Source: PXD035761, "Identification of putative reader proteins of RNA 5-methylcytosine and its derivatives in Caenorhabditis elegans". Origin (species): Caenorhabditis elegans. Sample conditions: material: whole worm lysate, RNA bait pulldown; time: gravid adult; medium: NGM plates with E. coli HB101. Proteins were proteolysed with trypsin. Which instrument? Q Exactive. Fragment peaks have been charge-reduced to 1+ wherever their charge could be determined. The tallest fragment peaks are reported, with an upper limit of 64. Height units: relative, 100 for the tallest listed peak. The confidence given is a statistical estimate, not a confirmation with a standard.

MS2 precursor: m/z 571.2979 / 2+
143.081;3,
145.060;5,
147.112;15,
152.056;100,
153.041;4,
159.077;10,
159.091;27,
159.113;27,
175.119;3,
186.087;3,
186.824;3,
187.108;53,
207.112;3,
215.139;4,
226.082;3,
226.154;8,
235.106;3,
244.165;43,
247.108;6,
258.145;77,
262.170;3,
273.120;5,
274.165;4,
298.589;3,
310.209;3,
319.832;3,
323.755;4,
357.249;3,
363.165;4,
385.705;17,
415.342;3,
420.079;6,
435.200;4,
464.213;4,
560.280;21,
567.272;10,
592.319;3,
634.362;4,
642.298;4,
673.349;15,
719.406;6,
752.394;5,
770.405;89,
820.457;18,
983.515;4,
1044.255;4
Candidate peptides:
  SAYTQYALPK (confidence 0.99)
Theoretical neutral mass: 1140.5815 Da
Cleavages seen: 6 of 9
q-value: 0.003
Protein: Small ribosomal subunit protein eS26 (rps-26, O45499)
Residues: 57-66
Organism: Caenorhabditis elegans
Precursor neutral mass: 1140.581 Da
Stretches of unproven order: S1-A2, Q5-A7
Explained peaks:
244.165  y2
820.457  y7
147.112  y1
159.077  b2
226.154  y2-18
719.406  y6
983.515  y8
357.249  y3